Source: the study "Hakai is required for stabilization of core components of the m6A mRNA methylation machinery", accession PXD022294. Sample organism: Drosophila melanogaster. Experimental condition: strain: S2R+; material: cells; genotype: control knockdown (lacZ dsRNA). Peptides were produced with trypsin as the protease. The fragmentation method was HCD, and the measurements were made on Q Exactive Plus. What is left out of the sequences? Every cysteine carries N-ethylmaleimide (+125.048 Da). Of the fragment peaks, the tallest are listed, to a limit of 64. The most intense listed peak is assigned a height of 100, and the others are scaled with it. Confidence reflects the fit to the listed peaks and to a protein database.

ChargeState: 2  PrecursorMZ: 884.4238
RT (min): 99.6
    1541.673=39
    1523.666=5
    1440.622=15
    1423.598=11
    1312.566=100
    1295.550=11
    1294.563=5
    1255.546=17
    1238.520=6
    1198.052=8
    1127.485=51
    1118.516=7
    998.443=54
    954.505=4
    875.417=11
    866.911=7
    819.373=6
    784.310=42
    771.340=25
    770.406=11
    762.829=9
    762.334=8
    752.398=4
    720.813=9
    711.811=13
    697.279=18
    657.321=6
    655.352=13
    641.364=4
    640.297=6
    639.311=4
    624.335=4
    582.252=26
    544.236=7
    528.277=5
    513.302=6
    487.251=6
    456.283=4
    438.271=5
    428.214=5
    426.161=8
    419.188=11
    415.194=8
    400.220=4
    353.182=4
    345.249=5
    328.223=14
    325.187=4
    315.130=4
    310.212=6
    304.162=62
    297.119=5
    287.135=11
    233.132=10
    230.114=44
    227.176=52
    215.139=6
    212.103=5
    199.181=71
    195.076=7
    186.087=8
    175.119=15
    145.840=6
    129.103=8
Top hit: IITQGQELTSDYDER
Match probability: 99%
Formula: C74H118N20O30; Calculated monoisotopic mass: 1766.8323 Da; Precursor mass error: +0.4 ppm; Intensity explained: 87%; Cleavages seen: 12 of 14; From protein: Ubiquitin carboxyl-terminal hydrolase puf (puf, Q9VC56); Residues the ladder does not order: L8-T9
Peaks accounted for:
    1541.673=39 (y13)
    1523.666=5 (y13-H2O)
    1440.622=15 (y12)
    1423.598=11 (y12-NH3)
    1312.566=100 (y11)
    1295.550=11 (y11-NH3)
    1294.563=5 (y11-H2O)
    1255.546=17 (y10)
    1238.520=6 (y10-NH3)
    1198.052=8 (unassigned)
    1127.485=51 (y9)
    1118.516=7 (unassigned)
    998.443=54 (y8)
    954.505=4 (unassigned)
    875.417=11 (p-H2O 2+)
    866.911=7 (unassigned)
    819.373=6 (y14-NH3 2+)
    784.310=42 (y6)
    771.340=25 (y13 2+)
    770.406=11 (b7)
    762.829=9 (y13-NH3 2+)
    762.334=8 (y13-H2O 2+)
    752.398=4 (b7-H2O)
    720.813=9 (y12 2+)
    711.811=13 (y12-H2O 2+)
    697.279=18 (y5)
    657.321=6 (unassigned)
    655.352=13 (unassigned)
    641.364=4 (b6)
    640.297=6 (unassigned)
    639.311=4 (unassigned)
    624.335=4 (b6-NH3)
    582.252=26 (y4)
    544.236=7 (unassigned)
    528.277=5 (unassigned)
    513.302=6 (b5)
    487.251=6 (unassigned)
    456.283=4 (b4)
    438.271=5 (b4-H2O)
    428.214=5 (internal GQEL)
    426.161=8 (unassigned)
    419.188=11 (y3)
    415.194=8 (internal TQGQ)
    400.220=4 (internal ITQG)
    353.182=4 (unassigned)
    345.249=5 (unassigned)
    328.223=14 (b3)
    325.187=4 (unassigned)
    315.130=4 (internal GQE)
    310.212=6 (b3-H2O)
    304.162=62 (y2)
    297.119=5 (internal GQE-H2O)
    287.135=11 (y2-NH3)
    233.132=10 (unassigned)
    230.114=44 (internal TQ)
    227.176=52 (b2)
    215.139=6 (internal IT)
    212.103=5 (internal TQ-H2O)
    199.181=71 (a2)
    195.076=7 (unassigned)
    186.087=8 (internal QG)
    175.119=15 (y1)
    145.840=6 (unassigned)
    129.103=8 (unassigned)